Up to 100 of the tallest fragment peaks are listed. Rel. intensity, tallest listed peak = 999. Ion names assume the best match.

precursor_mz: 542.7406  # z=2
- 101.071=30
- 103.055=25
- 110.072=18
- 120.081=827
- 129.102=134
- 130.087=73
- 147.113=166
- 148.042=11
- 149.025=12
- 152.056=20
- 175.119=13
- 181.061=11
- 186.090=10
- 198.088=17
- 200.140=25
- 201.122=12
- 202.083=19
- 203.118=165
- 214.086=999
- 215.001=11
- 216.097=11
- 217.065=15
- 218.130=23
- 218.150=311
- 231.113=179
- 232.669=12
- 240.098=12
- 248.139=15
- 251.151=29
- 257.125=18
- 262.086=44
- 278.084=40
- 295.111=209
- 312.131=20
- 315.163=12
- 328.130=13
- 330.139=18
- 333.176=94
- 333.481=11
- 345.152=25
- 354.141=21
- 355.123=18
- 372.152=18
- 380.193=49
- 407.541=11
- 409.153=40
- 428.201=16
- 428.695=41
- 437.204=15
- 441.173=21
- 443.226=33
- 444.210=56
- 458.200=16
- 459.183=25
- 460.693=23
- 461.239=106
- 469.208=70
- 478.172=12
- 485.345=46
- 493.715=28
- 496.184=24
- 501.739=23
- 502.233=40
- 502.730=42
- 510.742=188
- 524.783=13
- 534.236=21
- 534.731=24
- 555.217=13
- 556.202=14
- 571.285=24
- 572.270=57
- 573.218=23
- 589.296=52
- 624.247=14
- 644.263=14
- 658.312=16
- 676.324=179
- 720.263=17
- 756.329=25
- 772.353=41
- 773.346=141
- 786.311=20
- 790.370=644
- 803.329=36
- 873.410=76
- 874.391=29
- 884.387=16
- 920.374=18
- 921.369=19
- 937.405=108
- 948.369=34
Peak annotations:
y1	147.113
y2	218.150
y3	333.176
y4	461.239
y5	589.296
y6	676.324
y7	790.370
y8	937.405
y8²⁺	469.208
b2	295.111
b3	409.153
b4	496.184
b5	624.247
y1-H2O	129.102
y1-NH3	130.087
y2-H2O	200.140
y2-NH3	201.122
y3-H2O	315.163
y4-H2O	443.226
y4-NH3	444.210
y5-H2O	571.285
y5-NH3	572.270
y6-H2O	658.312
y7-H2O	772.353
y7-NH3	773.346
y8-CH4SO	873.410
y8-CH4SO²⁺	437.204
y8-NH3²⁺	460.693
b2-CH4SO	231.113
b4-H2O	478.172
b7-CH4SO	803.329
b8-H2O	920.374
precursor-CH4SO²⁺	510.742
precursor-NH3²⁺	534.236
internal-SQ-H2O	198.088
internal-NS	202.083
internal-SQ	216.097
internal-QQ	257.125
internal-M(+15.99)N	262.086
internal-NSQ-H2O	312.131
internal-NSQ	330.139
internal-QQD	372.152
internal-NSQQ	458.200
internal-SQQD	459.183
Q immonium	101.071
F immonium	120.081
b8-H2O 13C	921.369
Best match: FM(+15.99)NSQQDAK (prob. 0.99)
PTMs: oxidation on M2 | Elemental formula: C44H69N13O17S | Error: +1.0 ppm | Backbone bonds with an ion: 8 of 8 | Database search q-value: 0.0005 | Protein: Bacterial extracellular solute-binding family protein (C7S16_1740, A0AAW9CXJ2) | Location: 394-402 | Order not fixed by the main ion series: none

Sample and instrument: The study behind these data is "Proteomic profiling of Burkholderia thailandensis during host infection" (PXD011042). The study's record names Homo sapiens and Burkholderia thailandensis. Click reaction with biotin-alkyne and streptavidin enrichment; short SDS-PAGE lane cut into 10 bands, in-gel trypsin digestion; nanoLC C18 coupled to Q Exactive, data-dependent top-15, label-free spectral counting. The sample: extract: total lysate (input); fraction: gel band 9. Digestion protease: trypsin. The measurements were made on Q Exactive.